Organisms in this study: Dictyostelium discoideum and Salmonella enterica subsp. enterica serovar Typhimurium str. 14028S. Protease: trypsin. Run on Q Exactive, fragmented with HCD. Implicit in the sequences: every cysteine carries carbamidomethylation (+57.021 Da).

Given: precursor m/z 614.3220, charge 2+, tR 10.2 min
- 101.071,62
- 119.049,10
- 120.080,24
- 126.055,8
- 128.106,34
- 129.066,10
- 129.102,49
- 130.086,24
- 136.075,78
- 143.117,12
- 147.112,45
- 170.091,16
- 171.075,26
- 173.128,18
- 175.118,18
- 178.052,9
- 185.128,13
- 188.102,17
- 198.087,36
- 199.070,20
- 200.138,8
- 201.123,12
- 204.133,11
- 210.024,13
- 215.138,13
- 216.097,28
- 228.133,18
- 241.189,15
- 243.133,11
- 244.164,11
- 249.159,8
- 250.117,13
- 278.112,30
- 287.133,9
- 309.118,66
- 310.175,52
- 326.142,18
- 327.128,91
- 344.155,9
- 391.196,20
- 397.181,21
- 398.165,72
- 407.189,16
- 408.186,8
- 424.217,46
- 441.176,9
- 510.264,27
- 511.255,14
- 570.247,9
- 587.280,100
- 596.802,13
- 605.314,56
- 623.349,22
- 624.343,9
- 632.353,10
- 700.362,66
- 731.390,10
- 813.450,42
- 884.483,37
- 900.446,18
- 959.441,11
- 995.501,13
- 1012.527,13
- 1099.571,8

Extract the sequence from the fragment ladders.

Neutral precursor mass: 1226.629 Da, from m/z 614.3220 at charge 2+.

Beginning at water plus a proton (19.018), read the y ions from the C-terminus:
y1 147.112: +128.094 = K
y2 310.175: +163.063 = Y
y3 424.217: +114.042 = N
y4 587.280: +163.063 = Y
y5 700.362: +113.082 = L/I
y6 813.450: +113.088 = L/I
y7 884.483: +71.033 = A
y9 1099.571: +215.088 = possibly N + T, or Q + S (order not shown)
Delta mass, final y ion to intact peptide (MH+): 128.07 = Q

b series | from N-terminus | start H+ (1.007):
b2 216.097: +215.090 = possibly N + T, or Q + S (order not shown)
b3 344.155: +128.058 = Q

Joining the ladders at b 216.097 and y 1099.571: 87.02 = S

The spectrum matches QSQALIYNYK, whose calculated mass is 1226.630 Da. These steps cannot tell L from I.

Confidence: 99%
Peak labels: 587.280 (y4), 327.128 (b3-NH3), 136.075 (immonium Y), 398.165 (b4-NH3), 700.362 (y5), 101.071 (a1), 605.314 (precursor-H2O^2), 310.175 (y2), 129.102 (y1-H2O), 424.217 (y3), 147.112 (y1), 813.450 (y6), 884.483 (y7), 198.087 (b2-H2O), 278.112 (internal YN), 216.097 (b2), 510.264 (b5-H2O), 130.086 (y1-NH3), 623.349 (b6-H2O), 397.181 (b4-H2O), 199.070 (b2-NH3), 391.196 (internal IYN), 900.446 (b8-H2O), 326.142 (b3-H2O), 188.102 (a2), 407.189 (y3-NH3), 185.128 (internal AL), 250.117 (internal YN-CO), 441.176 (internal YNY), 344.155 (b3), 287.133 (internal SQA), 1099.571 (y9)